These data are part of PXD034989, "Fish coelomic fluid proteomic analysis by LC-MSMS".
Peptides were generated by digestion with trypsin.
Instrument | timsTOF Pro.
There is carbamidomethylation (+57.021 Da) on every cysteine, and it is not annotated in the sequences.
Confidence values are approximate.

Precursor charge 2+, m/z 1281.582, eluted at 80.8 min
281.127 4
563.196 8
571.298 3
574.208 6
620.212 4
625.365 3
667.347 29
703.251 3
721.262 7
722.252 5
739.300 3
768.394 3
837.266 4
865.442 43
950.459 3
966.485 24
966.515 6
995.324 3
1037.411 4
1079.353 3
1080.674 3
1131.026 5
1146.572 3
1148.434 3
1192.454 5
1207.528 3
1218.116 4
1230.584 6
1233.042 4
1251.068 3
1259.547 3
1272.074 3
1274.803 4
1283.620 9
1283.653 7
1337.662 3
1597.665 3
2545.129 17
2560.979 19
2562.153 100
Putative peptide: FVFNM[+15.9949]HDTDSDGTITLEEYRR [0.60]; alternatively TWIESWPTSDECNIQGPTRER [0.10]
Different peptides fit this precursor.
Interpreted peaks for the leading candidate: y(6) = 865.442; y(7) = 966.515; b(10)-18 = 1192.454; parent = 2562.153